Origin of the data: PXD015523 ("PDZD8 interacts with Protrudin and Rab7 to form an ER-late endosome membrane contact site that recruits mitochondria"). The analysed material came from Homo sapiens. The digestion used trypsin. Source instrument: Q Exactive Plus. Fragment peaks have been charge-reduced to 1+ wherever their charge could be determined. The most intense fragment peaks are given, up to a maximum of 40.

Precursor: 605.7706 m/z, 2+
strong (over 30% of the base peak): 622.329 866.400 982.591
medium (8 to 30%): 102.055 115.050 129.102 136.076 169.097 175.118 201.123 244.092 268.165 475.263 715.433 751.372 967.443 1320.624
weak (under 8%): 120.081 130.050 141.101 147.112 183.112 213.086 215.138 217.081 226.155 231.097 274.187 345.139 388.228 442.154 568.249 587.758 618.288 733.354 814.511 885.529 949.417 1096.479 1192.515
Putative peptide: GGETDEFSNVR (99%)
Modified residues: none; Elemental formula: C49H75N15O21; Share of listed intensity explained: 49%; Backbone bonds with an ion: 9 of 10; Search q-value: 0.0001; Protein match: Acyl-CoA-binding domain-containing protein 5 (ACBD5, Q5T8D3); Protein positions: 397-407; Measured neutral mass: 1209.527 Da; Residues the ladder does not order: none
Fragment assignments: 175.118 is y1 +R, 274.187 is y2 +V, 388.228 is y3 +N, 475.263 is y4 +S, 622.329 is y5 +F, 751.372 is y6 +E, 866.400 is y7 +D, 967.443 is y8 +T, 1096.479 is y9 +E, 115.050 is b2 +GG, 244.092 is b3 +E, 345.139 is b4 +T, 733.354 is y6-H2O, 568.249 is y10-H2O++, 442.154 is b5-H2O, 213.086 is ET-H2O internal, 217.081 is TD internal, 231.097 is ET internal, 102.055 is imm. E, 120.081 is imm. F